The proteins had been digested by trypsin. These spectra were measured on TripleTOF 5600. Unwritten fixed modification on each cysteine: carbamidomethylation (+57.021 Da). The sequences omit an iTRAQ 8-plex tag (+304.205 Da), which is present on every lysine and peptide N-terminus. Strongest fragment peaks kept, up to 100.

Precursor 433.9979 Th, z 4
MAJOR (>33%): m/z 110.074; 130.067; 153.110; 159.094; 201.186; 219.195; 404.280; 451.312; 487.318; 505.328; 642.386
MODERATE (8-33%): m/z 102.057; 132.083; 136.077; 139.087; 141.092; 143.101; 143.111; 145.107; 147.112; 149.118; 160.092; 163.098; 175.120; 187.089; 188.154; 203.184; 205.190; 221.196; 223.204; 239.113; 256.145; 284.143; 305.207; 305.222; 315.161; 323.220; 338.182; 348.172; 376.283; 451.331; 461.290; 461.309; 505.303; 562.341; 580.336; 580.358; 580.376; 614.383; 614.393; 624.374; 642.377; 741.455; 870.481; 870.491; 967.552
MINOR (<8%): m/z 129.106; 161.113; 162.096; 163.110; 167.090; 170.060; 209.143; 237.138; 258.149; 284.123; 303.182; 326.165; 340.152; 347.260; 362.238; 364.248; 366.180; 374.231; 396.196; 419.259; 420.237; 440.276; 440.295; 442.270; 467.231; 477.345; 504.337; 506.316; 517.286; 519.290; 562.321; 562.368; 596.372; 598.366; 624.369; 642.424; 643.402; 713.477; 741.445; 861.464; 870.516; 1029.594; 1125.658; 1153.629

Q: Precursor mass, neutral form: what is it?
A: 1731.962 Da, from (m/z − 1.00728) × 4.

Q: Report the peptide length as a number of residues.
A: 9 amino acid residues.

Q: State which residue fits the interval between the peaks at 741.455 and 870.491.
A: The gap is 129.036, which matches glutamate (E), residue mass 129.043.

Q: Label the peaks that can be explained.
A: 451.312 (y(1)), 580.358 (y(2)), 404.280 (b(1)), 505.328 (b(2)), 642.386 (b(3)), 741.455 (b(4)), 870.491 (b(5)), 967.552 (b(6)), 1153.629 (b(7)), 487.318 (b(2)-H2O), 624.374 (b(3)-H2O), 376.283 (a(1)), 614.393 (a(3)), 338.182 (THV internal)

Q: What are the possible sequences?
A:
- VTHVEPWEK (0.99)

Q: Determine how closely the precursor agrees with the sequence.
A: We calculate m/z 434.0015, so the error is -8.3 ppm.

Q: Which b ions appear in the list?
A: b1, b2, b3, b4, b5, b6 and b7.